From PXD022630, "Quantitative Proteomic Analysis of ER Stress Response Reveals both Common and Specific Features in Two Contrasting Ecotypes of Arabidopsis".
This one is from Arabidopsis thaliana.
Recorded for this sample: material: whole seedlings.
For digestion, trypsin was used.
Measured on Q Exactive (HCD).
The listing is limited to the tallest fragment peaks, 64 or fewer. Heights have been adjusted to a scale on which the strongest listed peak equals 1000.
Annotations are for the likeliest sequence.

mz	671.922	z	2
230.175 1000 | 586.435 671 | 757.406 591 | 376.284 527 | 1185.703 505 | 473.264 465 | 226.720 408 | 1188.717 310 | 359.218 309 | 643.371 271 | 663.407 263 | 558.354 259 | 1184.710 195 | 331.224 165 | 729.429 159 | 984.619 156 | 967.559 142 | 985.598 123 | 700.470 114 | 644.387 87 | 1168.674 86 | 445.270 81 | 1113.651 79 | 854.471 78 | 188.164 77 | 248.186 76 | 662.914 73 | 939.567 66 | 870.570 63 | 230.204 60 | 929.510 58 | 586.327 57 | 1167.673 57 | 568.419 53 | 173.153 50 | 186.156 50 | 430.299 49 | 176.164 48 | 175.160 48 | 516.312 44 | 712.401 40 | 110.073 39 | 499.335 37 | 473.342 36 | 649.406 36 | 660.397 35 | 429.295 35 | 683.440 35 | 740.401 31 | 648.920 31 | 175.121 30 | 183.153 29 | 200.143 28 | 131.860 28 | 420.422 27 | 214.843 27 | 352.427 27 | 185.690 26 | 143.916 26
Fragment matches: [(376.284, "y1 +K(tmt)"), (586.435, "y3 +PL"), (700.470, "y4 +N"), (870.570, "y6 +IG"), (984.619, "y7 +N"), (359.218, "b1 +(tmt)-E"), (473.264, "b2 +N"), (643.371, "b4 +IG"), (757.406, "b5 +N"), (854.471, "b6 +P"), (967.559, "b7 +L"), (568.419, "y3-H2O"), (683.440, "y4-NH3"), (740.401, "b5-NH3"), (331.224, "a1"), (445.270, "a2"), (558.354, "a3"), (729.429, "a5"), (939.567, "a7"), (662.914, "precursor-H2O(2+)"), (663.407, "precursor-NH3(2+)"), (230.175, "intact tag")]
Peptide candidates:
* (tmt)-ENIGNPLK(tmt) | 99%
Theoretical neutral mass: 1341.8022 Da
Matched intensity: 65%
Bonds covered: 6 of 7
Species: Arabidopsis thaliana
Measured neutral mass: 1341.829 Da
Order not fixed by the main ion series: I3-G4